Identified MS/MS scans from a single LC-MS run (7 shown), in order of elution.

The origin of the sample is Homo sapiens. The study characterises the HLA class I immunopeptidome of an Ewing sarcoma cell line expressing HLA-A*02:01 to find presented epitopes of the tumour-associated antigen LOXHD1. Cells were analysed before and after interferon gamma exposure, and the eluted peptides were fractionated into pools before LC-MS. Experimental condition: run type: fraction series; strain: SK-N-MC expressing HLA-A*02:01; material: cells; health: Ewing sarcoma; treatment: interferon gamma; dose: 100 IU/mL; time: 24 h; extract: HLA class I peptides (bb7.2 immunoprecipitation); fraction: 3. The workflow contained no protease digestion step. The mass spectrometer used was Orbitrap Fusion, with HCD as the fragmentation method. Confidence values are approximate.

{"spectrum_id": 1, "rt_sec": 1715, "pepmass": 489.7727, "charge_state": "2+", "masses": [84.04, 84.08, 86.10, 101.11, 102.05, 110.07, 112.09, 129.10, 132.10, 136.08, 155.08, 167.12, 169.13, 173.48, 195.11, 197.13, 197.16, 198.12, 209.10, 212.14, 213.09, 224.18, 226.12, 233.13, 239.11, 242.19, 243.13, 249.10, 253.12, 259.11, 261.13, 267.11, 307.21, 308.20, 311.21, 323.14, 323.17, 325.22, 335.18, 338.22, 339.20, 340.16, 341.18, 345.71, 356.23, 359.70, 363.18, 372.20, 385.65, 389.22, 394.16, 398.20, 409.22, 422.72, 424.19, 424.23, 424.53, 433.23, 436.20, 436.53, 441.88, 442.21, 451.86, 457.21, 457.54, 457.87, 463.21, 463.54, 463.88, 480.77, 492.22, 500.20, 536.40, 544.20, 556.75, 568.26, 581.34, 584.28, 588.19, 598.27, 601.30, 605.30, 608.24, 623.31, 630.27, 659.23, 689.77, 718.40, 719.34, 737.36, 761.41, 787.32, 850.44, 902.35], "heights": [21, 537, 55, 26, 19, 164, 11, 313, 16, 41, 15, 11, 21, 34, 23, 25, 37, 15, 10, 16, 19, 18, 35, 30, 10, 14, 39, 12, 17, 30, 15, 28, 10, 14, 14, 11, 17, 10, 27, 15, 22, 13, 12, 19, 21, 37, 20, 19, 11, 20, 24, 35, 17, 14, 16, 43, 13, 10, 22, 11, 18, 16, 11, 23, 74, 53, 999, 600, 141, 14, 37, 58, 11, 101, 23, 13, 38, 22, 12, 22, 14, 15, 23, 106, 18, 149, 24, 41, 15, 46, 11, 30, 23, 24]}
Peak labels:
- 132.10: y1
- 398.20: y3
- 623.31: y6
- 737.36: y7
- 850.44: y8
- 242.19: b2
- 356.23: b3
- 581.34: b6
- 718.40: b7
- 359.70: b7²⁺
- 424.23: b8²⁺
- 243.13: y2-H2O
- 226.12: y4-H2O²⁺
- 605.30: y6-H2O
- 719.34: y7-H2O
- 224.18: b2-H2O
- 338.22: b3-H2O
- 339.20: b3-NH3
- 101.11: a1
- 480.77: parent-H2O²⁺
- 84.04: immonium E-H2O
- 84.08: immonium K-NH3
- 86.10: immonium L/I
- 102.05: immonium E
- 110.07: immonium H
Peptide candidates:
- KLNPGAHEL | confident, 99%
Formula: C43H71N13O13; Calculated monoisotopic mass: 977.5294 Da; Precursor neutral mass: 977.531 Da

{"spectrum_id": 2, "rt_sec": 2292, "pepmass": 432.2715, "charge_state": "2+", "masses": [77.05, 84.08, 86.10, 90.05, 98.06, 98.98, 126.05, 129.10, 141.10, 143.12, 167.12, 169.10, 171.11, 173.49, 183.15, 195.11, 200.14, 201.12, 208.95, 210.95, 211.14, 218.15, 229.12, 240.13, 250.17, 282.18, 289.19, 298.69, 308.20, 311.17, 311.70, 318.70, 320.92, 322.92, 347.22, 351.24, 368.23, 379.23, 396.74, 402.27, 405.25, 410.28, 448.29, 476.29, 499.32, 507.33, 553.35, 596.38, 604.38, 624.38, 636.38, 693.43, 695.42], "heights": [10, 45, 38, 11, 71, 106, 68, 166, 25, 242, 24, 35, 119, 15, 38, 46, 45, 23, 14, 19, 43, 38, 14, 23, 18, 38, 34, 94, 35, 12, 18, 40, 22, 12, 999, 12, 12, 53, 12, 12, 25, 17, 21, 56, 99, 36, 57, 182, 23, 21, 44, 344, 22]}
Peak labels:
- 90.05: y1
- 218.15: y2
- 289.19: y3
- 402.27: y4
- 499.32: y5
- 250.17: y5²⁺
- 596.38: y6
- 298.69: y6²⁺
- 693.43: y7
- 347.22: y7²⁺
- 171.11: b2
- 200.14: y2-H2O
- 201.12: y2-NH3
- 379.23: b8-NH3²⁺
- 143.12: a2
- 167.12: internal PP-CO
- 183.15: internal PL-CO
- 195.11: internal PP
- 211.14: internal PL
- 282.18: internal PLA
- 308.20: internal PPL
- 405.25: internal PPPL
- 410.28: internal PLAK
- 476.29: internal PPPLA
- 507.33: internal PPLAK
- 604.38: internal PPPLAK
- 84.08: immonium K-NH3
- 86.10: immonium L/I
Peptide candidates:
- AVPPPLAKA | confident, 99%
Formula: C41H70N10O10; Calculated monoisotopic mass: 862.5276 Da; Precursor neutral mass: 862.528 Da

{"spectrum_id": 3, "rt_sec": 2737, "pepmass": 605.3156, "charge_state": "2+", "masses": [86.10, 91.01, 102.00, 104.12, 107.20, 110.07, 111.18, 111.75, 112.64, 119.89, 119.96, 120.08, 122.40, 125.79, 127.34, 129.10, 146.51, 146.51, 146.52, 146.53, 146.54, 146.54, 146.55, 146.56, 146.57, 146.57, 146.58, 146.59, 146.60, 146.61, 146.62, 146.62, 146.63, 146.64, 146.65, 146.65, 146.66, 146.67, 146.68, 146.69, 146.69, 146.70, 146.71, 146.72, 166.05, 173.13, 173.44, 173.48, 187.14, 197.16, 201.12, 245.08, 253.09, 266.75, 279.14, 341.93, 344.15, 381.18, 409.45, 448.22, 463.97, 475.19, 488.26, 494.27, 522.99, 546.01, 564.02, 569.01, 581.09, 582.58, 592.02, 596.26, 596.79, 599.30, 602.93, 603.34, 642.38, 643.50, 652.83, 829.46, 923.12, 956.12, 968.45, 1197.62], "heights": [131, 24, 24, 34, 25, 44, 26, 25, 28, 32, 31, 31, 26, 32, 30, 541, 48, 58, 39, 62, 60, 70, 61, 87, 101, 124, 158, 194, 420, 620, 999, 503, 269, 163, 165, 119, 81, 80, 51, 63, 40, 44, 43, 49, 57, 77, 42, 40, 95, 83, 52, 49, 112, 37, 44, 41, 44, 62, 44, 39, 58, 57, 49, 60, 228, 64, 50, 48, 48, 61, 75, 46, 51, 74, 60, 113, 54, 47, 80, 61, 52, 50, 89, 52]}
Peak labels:
- 166.05: y1
- 253.09: y2
- 381.18: y3
- 494.27: y4
- 968.45: y8
- 488.26: b4
- 829.46: b7
- 86.10: immonium L/I
Peptide candidates:
- KLMDEVIKSM(ox) | probable, 90%
Formula: C51H92N12O17S2; Calculated monoisotopic mass: 1208.6145 Da; Precursor neutral mass: 1208.617 Da

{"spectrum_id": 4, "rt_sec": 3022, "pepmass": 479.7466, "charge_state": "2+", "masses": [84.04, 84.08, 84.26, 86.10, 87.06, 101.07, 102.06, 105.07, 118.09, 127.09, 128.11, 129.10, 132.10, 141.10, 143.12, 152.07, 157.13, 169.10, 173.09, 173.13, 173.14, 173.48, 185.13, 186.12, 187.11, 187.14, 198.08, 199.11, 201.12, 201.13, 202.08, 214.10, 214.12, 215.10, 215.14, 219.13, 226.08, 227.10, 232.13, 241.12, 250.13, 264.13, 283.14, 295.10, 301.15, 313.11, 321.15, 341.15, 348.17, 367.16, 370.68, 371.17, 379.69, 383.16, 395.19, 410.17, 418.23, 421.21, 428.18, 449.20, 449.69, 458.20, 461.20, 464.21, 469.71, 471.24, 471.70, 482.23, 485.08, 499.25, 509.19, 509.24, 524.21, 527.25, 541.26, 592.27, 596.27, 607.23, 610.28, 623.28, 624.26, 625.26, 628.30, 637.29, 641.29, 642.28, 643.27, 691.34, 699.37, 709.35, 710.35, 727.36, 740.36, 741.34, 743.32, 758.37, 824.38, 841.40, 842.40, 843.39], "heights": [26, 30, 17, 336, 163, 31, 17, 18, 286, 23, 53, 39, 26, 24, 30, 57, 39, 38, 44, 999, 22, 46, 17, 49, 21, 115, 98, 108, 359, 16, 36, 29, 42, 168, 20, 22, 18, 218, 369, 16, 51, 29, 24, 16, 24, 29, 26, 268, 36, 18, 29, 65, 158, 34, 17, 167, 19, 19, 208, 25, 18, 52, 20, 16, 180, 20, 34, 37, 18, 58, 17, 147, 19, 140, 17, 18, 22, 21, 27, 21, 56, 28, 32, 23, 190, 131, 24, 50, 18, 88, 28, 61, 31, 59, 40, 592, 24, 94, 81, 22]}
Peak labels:
- 118.09: y1
- 232.13: y2
- 418.23: y4
- 758.37: y7
- 201.12: b2
- 541.26: b5
- 628.30: b6
- 727.36: b7
- 841.40: b8
- 214.12: y2-H2O
- 215.10: y2-NH3
- 740.36: y7-H2O
- 741.34: y7-NH3
- 610.28: b6-H2O
- 709.35: b7-H2O
- 824.38: b8-NH3
- 173.13: a2
- 699.37: a7
- 471.24: parent-NH3²⁺
- 169.10: internal SV-H2O
- 187.11: internal SV
- 199.11: internal PE-CO
- 202.08: internal NS
- 227.10: internal PE
- 283.14: internal NSV-H2O
- 301.15: internal NSV
- 341.15: internal PEN
- 428.18: internal PENS
- 527.25: internal PENSV
- 641.29: internal PENSVN
- 84.04: immonium E-H2O
- 86.10: immonium L/I
- 87.06: immonium N
- 102.06: immonium E
Peptide candidates:
- SIPENSVNV | probable, 95%
Formula: C40H67N11O16; Calculated monoisotopic mass: 957.4767 Da; Precursor neutral mass: 957.479 Da

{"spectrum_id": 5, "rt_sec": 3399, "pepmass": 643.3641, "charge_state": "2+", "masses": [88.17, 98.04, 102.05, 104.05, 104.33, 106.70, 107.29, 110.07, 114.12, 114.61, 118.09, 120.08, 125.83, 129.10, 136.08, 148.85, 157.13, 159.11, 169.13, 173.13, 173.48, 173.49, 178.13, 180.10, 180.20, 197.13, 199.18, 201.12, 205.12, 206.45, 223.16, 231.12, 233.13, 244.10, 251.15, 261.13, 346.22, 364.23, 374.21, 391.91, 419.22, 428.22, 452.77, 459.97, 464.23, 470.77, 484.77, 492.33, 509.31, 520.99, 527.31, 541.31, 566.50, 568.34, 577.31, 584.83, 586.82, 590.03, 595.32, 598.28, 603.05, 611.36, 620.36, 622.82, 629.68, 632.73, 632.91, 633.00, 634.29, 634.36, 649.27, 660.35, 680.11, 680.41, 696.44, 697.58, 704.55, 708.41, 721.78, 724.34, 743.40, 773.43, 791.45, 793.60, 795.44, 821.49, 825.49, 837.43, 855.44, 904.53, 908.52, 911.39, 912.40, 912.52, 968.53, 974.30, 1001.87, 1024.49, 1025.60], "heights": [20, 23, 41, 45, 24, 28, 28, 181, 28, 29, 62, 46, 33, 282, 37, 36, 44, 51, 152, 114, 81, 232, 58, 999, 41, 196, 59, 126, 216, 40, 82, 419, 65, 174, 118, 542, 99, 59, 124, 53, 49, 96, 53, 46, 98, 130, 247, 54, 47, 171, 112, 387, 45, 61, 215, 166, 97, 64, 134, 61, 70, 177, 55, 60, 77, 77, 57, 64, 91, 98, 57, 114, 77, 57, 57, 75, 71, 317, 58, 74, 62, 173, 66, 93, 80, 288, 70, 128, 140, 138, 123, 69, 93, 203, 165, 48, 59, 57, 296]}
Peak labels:
- 118.09: y1
- 205.12: y2
- 568.34: y5
- 696.44: y6
- 825.49: y7
- 912.52: y8
- 1025.60: y9
- 586.82: y10²⁺
- 261.13: b2
- 374.21: b3
- 855.44: b7
- 428.22: b7²⁺
- 968.53: b8
- 484.77: b8²⁺
- 541.31: b9²⁺
- 584.83: b10²⁺
- 197.13: b2-CH4SO
- 837.43: b7-H2O
- 419.22: b7-H2O²⁺
- 904.53: b8-CH4SO
- 233.13: a2
- 611.36: parent-CH4SO²⁺
- 634.36: parent-H2O²⁺
- 364.23: internal HLI
- 492.33: internal KHLI
- 102.05: immonium E
- 104.05: immonium M
- 110.07: immonium H
Peptide candidates:
- IM(ox)LSEKHLISV | confident, 99%
Formula: C57H100N14O17S; Calculated monoisotopic mass: 1284.7112 Da; Precursor neutral mass: 1284.714 Da

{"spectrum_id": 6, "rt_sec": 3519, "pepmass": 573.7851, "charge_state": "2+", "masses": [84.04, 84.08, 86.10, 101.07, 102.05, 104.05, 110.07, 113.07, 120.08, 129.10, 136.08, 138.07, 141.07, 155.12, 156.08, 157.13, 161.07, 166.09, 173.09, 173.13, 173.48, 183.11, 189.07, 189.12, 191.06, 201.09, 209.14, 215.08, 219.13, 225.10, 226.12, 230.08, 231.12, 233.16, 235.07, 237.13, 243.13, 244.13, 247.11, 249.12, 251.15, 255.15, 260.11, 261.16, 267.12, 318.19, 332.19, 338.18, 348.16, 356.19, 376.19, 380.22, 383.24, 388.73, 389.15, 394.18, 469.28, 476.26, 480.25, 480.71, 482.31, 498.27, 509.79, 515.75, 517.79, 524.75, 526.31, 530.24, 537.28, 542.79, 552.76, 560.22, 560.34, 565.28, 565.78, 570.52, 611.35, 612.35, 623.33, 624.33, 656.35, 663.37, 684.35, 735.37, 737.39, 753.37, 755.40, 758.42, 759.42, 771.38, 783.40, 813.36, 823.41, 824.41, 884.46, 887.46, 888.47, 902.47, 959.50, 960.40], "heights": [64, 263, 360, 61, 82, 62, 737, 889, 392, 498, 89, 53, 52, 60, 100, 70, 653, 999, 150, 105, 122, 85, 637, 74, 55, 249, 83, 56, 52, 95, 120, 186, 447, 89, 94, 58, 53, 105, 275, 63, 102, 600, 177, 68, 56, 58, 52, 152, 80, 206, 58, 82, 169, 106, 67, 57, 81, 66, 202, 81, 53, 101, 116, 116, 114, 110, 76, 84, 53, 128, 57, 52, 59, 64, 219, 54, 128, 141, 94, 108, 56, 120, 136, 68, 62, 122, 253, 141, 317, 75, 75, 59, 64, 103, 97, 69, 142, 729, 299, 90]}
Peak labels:
- 255.15: y2
- 383.24: y3
- 498.27: y4
- 611.35: y5
- 758.42: y6
- 887.46: y7
- 189.07: b2
- 260.11: b3
- 389.15: b4
- 237.13: y2-H2O
- 480.25: y4-H2O
- 161.07: a2
- 348.16: internal AEF
- 376.19: internal FLD
- 84.04: immonium E-H2O
- 84.08: immonium K-NH3
- 86.10: immonium L/I
- 102.05: immonium E
- 104.05: immonium M
- 110.07: immonium H
- 120.08: immonium F
Peptide candidates:
- GMAEFLDKHV | confident, 99%
Formula: C51H79N13O15S; Calculated monoisotopic mass: 1145.5539 Da; Precursor neutral mass: 1145.556 Da

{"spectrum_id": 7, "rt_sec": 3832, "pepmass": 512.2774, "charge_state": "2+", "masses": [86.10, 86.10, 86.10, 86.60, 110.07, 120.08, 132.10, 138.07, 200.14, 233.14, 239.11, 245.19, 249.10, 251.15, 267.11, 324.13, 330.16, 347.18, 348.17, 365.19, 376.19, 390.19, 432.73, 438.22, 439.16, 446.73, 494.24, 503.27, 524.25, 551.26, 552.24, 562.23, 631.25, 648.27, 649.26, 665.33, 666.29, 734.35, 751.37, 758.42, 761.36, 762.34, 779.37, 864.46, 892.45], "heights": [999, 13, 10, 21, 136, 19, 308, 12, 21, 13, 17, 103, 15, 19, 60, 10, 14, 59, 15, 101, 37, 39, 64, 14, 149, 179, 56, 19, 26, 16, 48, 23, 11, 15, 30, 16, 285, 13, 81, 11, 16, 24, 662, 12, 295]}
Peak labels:
- 132.10: y1
- 245.19: y2
- 365.19: b3
- 494.24: b4
- 551.26: b5
- 666.29: b6
- 779.37: b7
- 390.19: b7²⁺
- 892.45: b8
- 446.73: b8²⁺
- 347.18: b3-H2O
- 348.17: b3-NH3
- 648.27: b6-H2O
- 649.26: b6-NH3
- 761.36: b7-H2O
- 762.34: b7-NH3
- 438.22: b8-NH3²⁺
- 200.14: a2
- 751.37: a7
- 864.46: a8
- 503.27: parent-H2O²⁺
- 239.11: internal HE-CO
- 249.10: internal HE-H2O
- 251.15: internal LH
- 267.11: internal HE
- 324.13: internal HEG
- 439.16: internal HEGD
- 86.10: immonium L/I
- 110.07: immonium H
Peptide candidates:
- NLHEGDIIL | confident, 99%
Formula: C45H74N12O15; Calculated monoisotopic mass: 1022.5397 Da; Precursor neutral mass: 1022.540 Da